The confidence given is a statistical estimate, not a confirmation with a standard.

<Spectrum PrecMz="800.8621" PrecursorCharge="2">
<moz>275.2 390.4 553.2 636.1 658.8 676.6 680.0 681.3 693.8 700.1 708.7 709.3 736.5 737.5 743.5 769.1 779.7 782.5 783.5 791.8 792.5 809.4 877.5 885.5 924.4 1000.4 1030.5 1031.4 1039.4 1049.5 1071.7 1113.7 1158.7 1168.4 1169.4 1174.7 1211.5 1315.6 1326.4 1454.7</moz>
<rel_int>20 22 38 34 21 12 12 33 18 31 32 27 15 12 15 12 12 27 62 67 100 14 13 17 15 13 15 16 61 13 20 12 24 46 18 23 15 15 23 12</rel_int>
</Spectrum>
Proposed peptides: {"IATFEDDQGAYDQK": 0.99}
PTMs: none | Molecular formula: C69H101N17O27 | Theoretical neutral mass: 1599.7053 Da | Error: +2.7 ppm | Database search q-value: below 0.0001 | Order taken from the database: I1-A2, G9-A10
Peak annotations: parent-H2O^2 = 791.8, y9 = 1039.4, y10 = 1168.4, y4 = 553.2, y6 = 681.3, y12^2 = 708.7, b12 = 1326.4, y3 = 390.4, y2 = 275.2, y10 M+1 = 1169.4, b10-NH3 = 1031.4, b11 = 1211.5, y8 = 924.4, b10-H2O = 1030.5, y11 = 1315.6, y7 = 809.4, b13 = 1454.7

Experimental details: Organisms in this study: Bathymodiolus thermophilus and Bathymodiolus azoricus. Recorded for this sample: material: gill tissue. For digestion, trypsin was used. Fragment tolerance: 0.5 m/z.